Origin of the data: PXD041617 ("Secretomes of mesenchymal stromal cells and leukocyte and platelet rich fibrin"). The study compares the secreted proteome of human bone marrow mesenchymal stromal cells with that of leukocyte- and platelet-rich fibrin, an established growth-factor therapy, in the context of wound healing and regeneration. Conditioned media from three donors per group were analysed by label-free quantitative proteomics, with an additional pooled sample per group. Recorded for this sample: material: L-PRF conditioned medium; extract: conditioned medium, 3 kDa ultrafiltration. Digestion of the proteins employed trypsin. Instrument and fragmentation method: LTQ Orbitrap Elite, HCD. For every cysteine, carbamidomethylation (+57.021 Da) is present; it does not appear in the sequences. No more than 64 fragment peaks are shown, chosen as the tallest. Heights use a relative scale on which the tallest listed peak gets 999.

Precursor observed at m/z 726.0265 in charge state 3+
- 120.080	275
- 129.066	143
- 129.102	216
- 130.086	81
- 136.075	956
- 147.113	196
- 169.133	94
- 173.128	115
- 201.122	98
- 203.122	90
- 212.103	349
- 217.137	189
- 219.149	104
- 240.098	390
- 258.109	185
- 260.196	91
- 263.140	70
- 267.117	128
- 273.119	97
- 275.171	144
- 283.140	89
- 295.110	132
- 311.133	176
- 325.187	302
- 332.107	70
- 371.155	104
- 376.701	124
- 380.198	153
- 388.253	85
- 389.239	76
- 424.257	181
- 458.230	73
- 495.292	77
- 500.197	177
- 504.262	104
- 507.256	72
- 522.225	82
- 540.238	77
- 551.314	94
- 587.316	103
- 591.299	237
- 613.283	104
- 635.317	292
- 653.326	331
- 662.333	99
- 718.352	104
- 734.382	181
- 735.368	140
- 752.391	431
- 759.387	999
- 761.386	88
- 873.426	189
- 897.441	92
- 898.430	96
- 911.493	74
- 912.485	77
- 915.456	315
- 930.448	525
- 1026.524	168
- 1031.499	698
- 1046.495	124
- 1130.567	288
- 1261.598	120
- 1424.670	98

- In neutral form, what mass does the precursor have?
  2175.058 Da; that is (m/z − 1.00728) times 3.

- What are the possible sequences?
  EQAPNLVYMVTGNPASDEIK 0.99

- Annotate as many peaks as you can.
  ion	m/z
y1-H2O	129.102
y1-NH3	130.086
immonium Y	136.075
y1	147.113
int. VT-CO	173.128
int. VT	201.122
int. PN	212.103
b2-H2O	240.098
b2	258.109
y2	260.196
int. VY	263.140
int. YM-CO	267.117
int. TGN	273.119
int. APN	283.140
int. YM	295.110
b3-H2O	311.133
int. PNL	325.187
int. SDE	332.107
int. PASD	371.155
y7^2	380.198
y3	389.239
int. PNLV	424.257
int. PASDE	500.197
y4	504.262
b5-H2O	522.225
b5	540.238
int. PNLVY	587.316
y5	591.299
int. PASDEI	613.283
b6-H2O	635.317
b6	653.326
y6	662.333
b7-H2O	734.382
b7-NH3	735.368
b7	752.391
y7	759.387
y8	873.426
b8-H2O	897.441
b8-NH3	898.430
b8	915.456
y9	930.448
y10	1031.499
b9	1046.495
y11	1130.567
y12	1261.598
y13	1424.670
Likely co-fragmented peptide: IM(ox)NGEADAMSLDGGFVYIAGK, charge 3, m/z 725.68; its peaks: y3 275.171, y4 388.253, y5 551.314, y9 911.493, y10 1026.524